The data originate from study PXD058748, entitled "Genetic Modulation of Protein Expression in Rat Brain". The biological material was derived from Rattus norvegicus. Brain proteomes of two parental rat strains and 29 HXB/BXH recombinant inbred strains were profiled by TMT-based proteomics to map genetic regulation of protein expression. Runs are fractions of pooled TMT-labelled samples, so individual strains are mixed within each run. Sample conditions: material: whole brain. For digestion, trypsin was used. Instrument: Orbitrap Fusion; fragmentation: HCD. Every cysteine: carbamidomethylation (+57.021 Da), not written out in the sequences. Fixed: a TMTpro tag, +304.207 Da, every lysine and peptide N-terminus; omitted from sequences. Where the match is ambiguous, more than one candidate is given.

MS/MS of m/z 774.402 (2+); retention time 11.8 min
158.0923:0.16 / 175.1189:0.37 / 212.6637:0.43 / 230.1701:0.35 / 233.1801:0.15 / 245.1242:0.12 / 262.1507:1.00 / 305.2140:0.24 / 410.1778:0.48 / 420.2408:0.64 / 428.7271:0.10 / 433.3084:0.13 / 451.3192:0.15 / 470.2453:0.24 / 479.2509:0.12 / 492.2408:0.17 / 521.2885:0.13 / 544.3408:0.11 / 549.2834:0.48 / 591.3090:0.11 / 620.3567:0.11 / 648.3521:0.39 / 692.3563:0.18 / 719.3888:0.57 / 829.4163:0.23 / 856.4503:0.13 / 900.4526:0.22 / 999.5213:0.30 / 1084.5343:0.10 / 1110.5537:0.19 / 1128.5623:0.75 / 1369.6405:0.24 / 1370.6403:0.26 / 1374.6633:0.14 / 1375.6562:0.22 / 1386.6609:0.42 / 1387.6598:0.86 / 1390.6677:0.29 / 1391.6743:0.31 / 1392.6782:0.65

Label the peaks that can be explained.
175.1189 y1 +R; 262.1507 y2 +S; 492.2408 y4 +TE; 591.3090 y5 +V; 692.3563 y6 +T; 829.4163 y7 +H; 900.4526 y8 +A; 999.5213 y9 +V; 1128.5623 y10 +E; 420.2408 b1 +D; 549.2834 b2 +E; 648.3521 b3 +V; 719.3888 b4 +A; 856.4503 b5 +H; 428.7271 b5++; 479.2509 b6++ +T; 158.0923 y1-NH3; 245.1242 y2-NH3; 1110.5537 y10-H2O; 470.2453 b6-H2O++; 521.2885 a2; 620.3567 a3; 305.2140 tag ion

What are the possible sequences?
DEVAHTVTESR
Probability: 0.99

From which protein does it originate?
RAC-beta serine/threonine-protein kinase (Akt2, P47197), residues 192 to 202.

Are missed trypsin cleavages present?
There are none.

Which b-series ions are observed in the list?
b1, b2, b3, b4, b5 and b6.